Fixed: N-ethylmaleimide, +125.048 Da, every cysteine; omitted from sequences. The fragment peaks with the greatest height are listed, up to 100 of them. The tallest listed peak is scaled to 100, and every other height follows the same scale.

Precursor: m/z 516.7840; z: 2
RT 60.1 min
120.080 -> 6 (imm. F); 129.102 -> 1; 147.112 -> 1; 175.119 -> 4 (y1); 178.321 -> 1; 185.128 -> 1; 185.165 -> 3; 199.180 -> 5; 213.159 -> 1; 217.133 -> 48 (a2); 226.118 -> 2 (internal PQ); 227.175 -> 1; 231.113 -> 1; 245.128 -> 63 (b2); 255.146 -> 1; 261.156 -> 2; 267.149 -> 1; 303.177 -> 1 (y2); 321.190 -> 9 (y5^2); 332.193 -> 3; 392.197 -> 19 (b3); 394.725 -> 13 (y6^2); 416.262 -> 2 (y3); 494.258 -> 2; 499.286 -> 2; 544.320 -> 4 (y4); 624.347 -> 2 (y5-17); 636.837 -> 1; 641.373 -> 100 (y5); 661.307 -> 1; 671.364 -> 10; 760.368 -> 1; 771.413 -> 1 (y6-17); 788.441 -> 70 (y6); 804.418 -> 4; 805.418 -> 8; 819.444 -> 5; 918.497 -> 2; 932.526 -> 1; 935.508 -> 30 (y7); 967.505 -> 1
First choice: PFFPQLQR
Probability correct: 0.99
Modified residues: none | Monoisotopic mass: 1031.5553 Da | Error: -1.7 ppm | Share of listed intensity explained: 86% | Backbone bonds with an ion: 7 of 7

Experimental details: The study's record names Yarrowia lipolytica and Rhodotorula toruloides. Conditions of this sample: strain: IFO0880; material: cells; method: label-free data-dependent acquisition, Orbitrap Fusion Lumos. enzyme=trypsin. The data were collected using HCD fragmentation.